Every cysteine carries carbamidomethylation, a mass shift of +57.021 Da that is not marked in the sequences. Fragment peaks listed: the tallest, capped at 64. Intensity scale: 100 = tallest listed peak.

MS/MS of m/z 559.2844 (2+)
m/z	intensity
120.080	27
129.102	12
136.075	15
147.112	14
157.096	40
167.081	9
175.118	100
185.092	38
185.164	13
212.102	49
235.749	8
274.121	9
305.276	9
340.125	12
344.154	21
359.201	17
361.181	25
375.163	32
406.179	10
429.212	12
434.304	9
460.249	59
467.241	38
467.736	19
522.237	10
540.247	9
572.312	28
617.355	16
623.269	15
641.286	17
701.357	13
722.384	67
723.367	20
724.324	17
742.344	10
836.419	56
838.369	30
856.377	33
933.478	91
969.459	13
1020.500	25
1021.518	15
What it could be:
1) PSPNYVVADR (firm, 99%)
Modified residues: none
Chemical formula: C49H76N14O16
Theoretical neutral mass: 1116.5564 Da
Bonds covered: 7 of 9
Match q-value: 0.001
Protein: Plasminogen (PLG, P00747)
Organism: Homo sapiens
Neutral mass: 1116.554 Da
Termini: one end was not made by the enzyme
Residues whose order the peaks leave open: Y5-V6, A8-D9
Peak assignments:
120.080	27	none
129.102	12	none
136.075	15	Y immonium
147.112	14	none
157.096	40	a2
167.081	9	b2-H2O
175.118	100	y1
185.092	38	b2
185.164	13	none
212.102	49	internal-PN
235.749	8	none
274.121	9	none
305.276	9	none
340.125	12	none
344.154	21	y3-NH3
359.201	17	none
361.181	25	y3
375.163	32	internal-PNY
406.179	10	none
429.212	12	none
434.304	9	none
460.249	59	y4
467.241	38	y8++
467.736	19	none
522.237	10	none
540.247	9	none
572.312	28	none
617.355	16	none
623.269	15	none
641.286	17	b6-NH3
701.357	13	none
722.384	67	y6
723.367	20	none
724.324	17	none
742.344	10	none
836.419	56	y7
838.369	30	none
856.377	33	none
933.478	91	y8
969.459	13	none
1020.500	25	y9
1021.518	15	none

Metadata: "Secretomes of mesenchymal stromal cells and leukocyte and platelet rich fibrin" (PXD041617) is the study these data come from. Sample origin: Homo sapiens. The study compares the secreted proteome of human bone marrow mesenchymal stromal cells with that of leukocyte- and platelet-rich fibrin, an established growth-factor therapy, in the context of wound healing and regeneration. Conditioned media from three donors per group were analysed by label-free quantitative proteomics, with an additional pooled sample per group. Sample conditions: material: L-PRF conditioned medium; extract: conditioned medium, 3 kDa ultrafiltration. Protease: trypsin. The fragmentation method was HCD, and the measurements were made on LTQ Orbitrap Elite.